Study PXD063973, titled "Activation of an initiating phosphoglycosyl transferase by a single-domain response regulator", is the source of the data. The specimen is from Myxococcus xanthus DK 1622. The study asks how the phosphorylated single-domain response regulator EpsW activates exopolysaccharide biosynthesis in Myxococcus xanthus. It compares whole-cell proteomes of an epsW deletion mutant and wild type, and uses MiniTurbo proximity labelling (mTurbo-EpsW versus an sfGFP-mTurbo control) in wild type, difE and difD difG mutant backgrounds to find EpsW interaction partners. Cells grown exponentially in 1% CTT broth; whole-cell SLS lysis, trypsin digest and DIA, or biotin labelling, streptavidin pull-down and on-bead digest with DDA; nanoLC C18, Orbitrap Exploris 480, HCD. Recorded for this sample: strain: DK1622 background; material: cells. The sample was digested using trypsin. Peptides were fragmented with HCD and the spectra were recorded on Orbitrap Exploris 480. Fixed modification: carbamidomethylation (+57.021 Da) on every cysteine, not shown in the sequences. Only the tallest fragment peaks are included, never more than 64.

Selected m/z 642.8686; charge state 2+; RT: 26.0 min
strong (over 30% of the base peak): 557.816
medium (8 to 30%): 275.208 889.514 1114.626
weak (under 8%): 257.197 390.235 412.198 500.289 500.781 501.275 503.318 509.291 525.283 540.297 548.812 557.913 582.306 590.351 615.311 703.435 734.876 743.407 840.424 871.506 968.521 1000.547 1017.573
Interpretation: GIPQWISLDKK
Match confidence: very high, 99%
Runners-up: none
Calculated mass: 1283.7238 Da
Precursor mass error: -0.9 ppm
Intensity explained: 91%
Cleavages seen: 8 of 10
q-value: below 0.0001
Protein's organism: Myxococcus xanthus
Order taken from the database: G1-I2
Peak assignments:
mz,ion
257.197,y2-H2O
275.208,y2
390.235,y3
412.198,PQW internal
500.289,y8-H2O^2+
500.781,y8-NH3^2+
503.318,y4
509.291,y8^2+
525.283,IPQW internal
548.812,y9-H2O^2+
557.816,y9^2+
582.306,b5
590.351,y5
703.435,y6
871.506,y7-H2O
889.514,y7
1000.547,y8-NH3
1017.573,y8
1114.626,y9